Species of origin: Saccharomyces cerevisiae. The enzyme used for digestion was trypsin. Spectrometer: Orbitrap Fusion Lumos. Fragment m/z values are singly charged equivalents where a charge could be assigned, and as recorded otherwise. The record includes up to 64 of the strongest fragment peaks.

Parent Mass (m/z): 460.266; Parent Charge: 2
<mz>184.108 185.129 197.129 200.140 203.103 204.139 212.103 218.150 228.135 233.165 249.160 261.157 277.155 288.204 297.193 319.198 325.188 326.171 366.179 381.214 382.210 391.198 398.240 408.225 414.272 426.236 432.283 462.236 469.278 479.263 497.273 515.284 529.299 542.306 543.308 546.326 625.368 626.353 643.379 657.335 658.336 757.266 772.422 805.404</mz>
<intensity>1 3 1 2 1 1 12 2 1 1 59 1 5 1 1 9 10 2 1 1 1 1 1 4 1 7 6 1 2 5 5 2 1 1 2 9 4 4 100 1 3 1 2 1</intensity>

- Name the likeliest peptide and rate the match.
  - YIPNLTAK (0.99)

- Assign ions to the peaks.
  * 218.150 = y2 +AK
* 319.198 = y3 +T
* 432.283 = y4 +L
* 546.326 = y5 +N
* 643.379 = y6 +P
* 277.155 = b2 +YI
* 200.140 = y2-H2O
* 414.272 = y4-H2O
* 529.299 = y5-NH3
* 625.368 = y6-H2O
* 626.353 = y6-NH3
* 249.160 = a2
* 184.108 = int(PN-CO)
* 212.103 = int(PN)
* 228.135 = int(NL)
* 325.188 = int(IPN)
* 426.236 = int(PNLT)
* 497.273 = int(PNLTA)

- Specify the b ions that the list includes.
  b2.

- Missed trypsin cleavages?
  No.

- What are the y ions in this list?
  y2, y3, y4, y5 and y6.

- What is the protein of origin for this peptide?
  Fatty acid synthase subunit beta (FAS1, P07149), residues 2010 to 2017.